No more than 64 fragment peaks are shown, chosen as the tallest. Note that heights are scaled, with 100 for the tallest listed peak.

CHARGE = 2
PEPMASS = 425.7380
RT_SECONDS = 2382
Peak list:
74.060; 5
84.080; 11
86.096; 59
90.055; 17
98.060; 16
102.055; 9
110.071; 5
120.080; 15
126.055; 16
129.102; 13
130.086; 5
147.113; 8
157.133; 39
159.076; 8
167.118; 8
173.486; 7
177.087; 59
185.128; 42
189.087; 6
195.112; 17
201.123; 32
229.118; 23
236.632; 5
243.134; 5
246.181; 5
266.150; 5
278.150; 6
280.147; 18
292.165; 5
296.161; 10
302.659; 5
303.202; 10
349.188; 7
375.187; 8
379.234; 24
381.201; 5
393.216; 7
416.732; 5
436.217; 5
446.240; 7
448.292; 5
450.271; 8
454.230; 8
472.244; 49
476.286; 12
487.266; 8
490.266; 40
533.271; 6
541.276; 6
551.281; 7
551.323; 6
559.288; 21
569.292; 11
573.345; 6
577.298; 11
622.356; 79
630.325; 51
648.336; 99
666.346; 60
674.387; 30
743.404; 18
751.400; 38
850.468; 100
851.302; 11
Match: LAPPPPTSA [high, 99%]
Elemental formula: C39H63N9O12 | Share of listed intensity explained: 63% | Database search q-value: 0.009 | Protein: WAS/WASL-interacting protein family member 2 (WIPF2, Q8TF74) | Stretches of unproven order: L1-A2
Marked peaks:
  74.060 immonium T
  86.096 immonium L/I
  90.055 y1
  157.133 a2
  159.076 y2-H2O
  167.118 b2-H2O
  177.087 y2
  185.128 b2
  189.087 int(TS)
  195.112 int(PP)
  266.150 int(APP)
  278.150 int(PPT-H2O)
  292.165 int(PPP)
  296.161 int(PPT)
  375.187 y4
  379.234 b4
  393.216 int(PPPT)
  416.732 parent-H2O^2+
  448.292 a5
  454.230 y5-H2O
  472.244 y5
  476.286 b5
  490.266 int(PPPPT)
  551.281 y6-H2O
  569.292 y6
  573.345 b6
  577.298 int(PPPPTS)
  648.336 y7-H2O
  666.346 y7
  674.387 b7
  743.404 b8-H2O
  850.468 parent

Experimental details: Derived from Homo sapiens. Sample conditions: run type: fraction series; strain: SK-N-MC expressing HLA-A*02:01; material: cells; health: Ewing sarcoma; treatment: untreated; extract: HLA class I peptides (bb7.2 immunoprecipitation); fraction: 9. Prep note: protease digestion skipped. The experiment used Orbitrap Fusion as its mass spectrometer.